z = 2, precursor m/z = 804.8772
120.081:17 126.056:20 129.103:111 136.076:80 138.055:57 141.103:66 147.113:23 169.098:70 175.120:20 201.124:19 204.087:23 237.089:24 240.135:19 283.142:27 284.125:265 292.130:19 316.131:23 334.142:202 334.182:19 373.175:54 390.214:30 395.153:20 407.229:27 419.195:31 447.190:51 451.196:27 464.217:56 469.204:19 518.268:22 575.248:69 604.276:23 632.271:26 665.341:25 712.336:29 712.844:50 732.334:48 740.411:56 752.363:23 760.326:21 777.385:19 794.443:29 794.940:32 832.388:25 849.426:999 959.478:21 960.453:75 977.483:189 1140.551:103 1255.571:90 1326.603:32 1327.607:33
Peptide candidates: {"GGAPADYQPSFQGSGR(me)": 0.50, "something else": 0.50}
Precursor neutral mass: 1607.740 Da
Ion assignments:
- y4, 390.214
- y5, 518.268
- y6, 665.341
- y7, 752.363
- y8, 849.426
- y9, 977.483
- y10, 1140.551
- y11, 1255.571
- y12, 1326.603
- y13++, 712.336
- b4, 283.142
- b6, 469.204
- b7, 632.271
- b8, 760.326
- y8-NH3, 832.388
- y9-H2O, 959.478
- y9-NH3, 960.453
- b6-H2O, 451.196
- a7, 604.276
- a8, 732.334
- int. AP-CO, 141.103
- int. AP, 169.098
- int. APA, 240.135
- int. PAD, 284.125
- int. YQ, 292.130
- int. PADY, 447.190
- int. PADYQ, 575.248
- Imm-F, 120.081
- Imm-Y, 136.076
- y13++ iso1, 712.844
- y12 iso1, 1327.607

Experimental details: Origin (species): Arabidopsis thaliana. Sample details: strain: Col-0; genotype: wild type; material: seedlings (cotyledons); treatment: none (no lincomycin); time: 6 days after sowing; extract: soluble protein fraction. The digest was prepared with trypsin. Recorded on Q Exactive.